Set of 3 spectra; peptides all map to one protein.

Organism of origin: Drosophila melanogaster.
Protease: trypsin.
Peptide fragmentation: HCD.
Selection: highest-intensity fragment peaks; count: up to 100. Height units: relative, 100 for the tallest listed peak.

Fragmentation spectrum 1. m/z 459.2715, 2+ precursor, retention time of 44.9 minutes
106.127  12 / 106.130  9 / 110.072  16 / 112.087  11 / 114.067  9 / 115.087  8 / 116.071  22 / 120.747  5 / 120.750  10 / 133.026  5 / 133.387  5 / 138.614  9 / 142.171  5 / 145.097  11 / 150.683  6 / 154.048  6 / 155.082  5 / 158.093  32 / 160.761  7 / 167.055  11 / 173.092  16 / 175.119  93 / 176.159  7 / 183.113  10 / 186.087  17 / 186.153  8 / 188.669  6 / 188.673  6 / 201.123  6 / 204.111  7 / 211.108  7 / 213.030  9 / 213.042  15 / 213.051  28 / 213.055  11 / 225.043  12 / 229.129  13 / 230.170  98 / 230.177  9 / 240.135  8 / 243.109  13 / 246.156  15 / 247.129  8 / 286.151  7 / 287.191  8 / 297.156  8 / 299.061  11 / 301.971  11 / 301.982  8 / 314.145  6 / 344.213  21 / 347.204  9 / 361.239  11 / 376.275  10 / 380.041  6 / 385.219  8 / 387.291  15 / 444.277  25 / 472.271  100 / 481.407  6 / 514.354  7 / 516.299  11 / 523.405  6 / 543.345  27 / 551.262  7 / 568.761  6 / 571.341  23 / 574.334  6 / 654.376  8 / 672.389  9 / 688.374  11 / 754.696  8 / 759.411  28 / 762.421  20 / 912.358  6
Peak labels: y1 +R (175.119), y2 +A (246.156), y3 +T (347.204), y5 +QV (574.334), b1 +[TMT6plex]-G (287.191), b2 +G (344.213), b3 +Q (472.271), b4 +V (571.341), b5 +T (672.389), y1-NH3 (158.093), y2-NH3 (229.129), b5-H2O (654.376), a3 (444.277), a4 (543.345), imm(R-NH3) (112.087), tag ion (230.170)
Sequence: [TMT6plex]-GGQVTAR
Posterior probability: 0.98
Other possibilities: none

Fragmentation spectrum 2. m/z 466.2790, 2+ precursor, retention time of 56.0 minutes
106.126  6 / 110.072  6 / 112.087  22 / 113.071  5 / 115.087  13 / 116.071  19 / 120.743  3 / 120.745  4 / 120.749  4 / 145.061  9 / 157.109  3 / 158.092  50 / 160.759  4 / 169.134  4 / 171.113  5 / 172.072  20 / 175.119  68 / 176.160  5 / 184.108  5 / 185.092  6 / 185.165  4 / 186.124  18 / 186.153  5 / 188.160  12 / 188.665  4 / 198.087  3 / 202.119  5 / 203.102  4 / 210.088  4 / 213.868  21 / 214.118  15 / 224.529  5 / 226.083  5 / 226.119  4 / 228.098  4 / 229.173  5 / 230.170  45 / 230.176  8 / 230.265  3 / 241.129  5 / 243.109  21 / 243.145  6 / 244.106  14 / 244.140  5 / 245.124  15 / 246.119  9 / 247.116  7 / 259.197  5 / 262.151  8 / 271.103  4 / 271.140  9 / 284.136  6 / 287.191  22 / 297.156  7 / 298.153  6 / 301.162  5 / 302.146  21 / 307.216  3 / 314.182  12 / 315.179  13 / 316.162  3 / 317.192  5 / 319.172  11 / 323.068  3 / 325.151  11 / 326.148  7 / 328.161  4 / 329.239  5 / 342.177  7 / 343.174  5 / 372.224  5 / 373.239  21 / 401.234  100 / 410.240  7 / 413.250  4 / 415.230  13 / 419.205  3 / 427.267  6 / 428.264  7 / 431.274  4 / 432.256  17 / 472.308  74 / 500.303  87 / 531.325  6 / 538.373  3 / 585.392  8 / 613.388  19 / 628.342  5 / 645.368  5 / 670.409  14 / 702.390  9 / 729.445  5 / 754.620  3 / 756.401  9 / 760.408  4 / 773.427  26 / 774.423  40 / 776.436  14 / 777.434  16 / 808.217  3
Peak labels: y1 +R (175.119), y2 +S (262.151), y3 +G (319.172), y4 +L (432.256), y5 +V (531.325), y6 +N (645.368), b1 +[TMT6plex]-G (287.191), b2 +N (401.234), b3 +V (500.303), b4 +L (613.388), b5 +G (670.409), y1-H2O (157.109), y1-NH3 (158.092), y2-H2O (244.140), y2-NH3 (245.124), y3-H2O (301.162), y3-NH3 (302.146), y4-NH3 (415.230), y6-NH3 (628.342), y6-H2O 2+ (314.182), a1 (259.197), a2 (373.239), a3 (472.308), a4 (585.392), GS internal (145.061), LG internal (171.113), NV-CO internal (186.124), NV internal (214.118), imm(R-NH3) (112.087), tag ion (230.170)
Sequence: [TMT6plex]-GNVLGSR
Posterior probability: 0.99
Other possibilities: none

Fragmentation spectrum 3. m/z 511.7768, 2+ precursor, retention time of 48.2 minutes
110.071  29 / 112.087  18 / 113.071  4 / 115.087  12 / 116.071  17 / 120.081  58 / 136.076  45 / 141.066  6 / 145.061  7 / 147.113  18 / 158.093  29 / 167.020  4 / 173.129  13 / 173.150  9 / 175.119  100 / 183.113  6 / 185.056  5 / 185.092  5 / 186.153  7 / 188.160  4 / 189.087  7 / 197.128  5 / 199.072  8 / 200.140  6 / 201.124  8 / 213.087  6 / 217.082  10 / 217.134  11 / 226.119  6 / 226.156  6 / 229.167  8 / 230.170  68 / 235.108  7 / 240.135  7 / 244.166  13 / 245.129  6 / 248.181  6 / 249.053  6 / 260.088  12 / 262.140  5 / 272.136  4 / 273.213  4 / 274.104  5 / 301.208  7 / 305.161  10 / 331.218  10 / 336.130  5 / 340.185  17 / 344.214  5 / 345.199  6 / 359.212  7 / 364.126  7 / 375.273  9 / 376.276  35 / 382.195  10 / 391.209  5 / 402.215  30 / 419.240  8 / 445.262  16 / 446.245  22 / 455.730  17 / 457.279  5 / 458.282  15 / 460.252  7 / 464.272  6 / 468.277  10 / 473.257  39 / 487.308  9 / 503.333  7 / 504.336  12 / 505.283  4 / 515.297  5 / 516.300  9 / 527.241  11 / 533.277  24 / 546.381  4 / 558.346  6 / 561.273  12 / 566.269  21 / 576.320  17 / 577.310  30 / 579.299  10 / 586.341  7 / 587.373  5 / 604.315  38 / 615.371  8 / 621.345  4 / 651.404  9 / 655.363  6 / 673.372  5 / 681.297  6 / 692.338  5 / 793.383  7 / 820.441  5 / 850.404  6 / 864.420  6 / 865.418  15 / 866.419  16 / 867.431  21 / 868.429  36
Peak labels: y1 +R (175.119), y3 +PF (419.240), y5 +SA (577.310), y6 +D (692.338), b1 +[TMT6plex]-T (331.218), b2 +D (446.245), b3 +S (533.277), b4 +A (604.315), y1-NH3 (158.093), y2-NH3 (305.161), y3-NH3 (402.215), a3 (505.283), a4 (576.320), DSA internal (274.104), imm(R-NH3) (112.087), imm(F) (120.081), tag ion (230.170)
Sequence: [TMT6plex]-TDSAPFR
Posterior probability: 0.95
Other possibilities: none

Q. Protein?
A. BRWD3 (BRWD3, Q9VC96).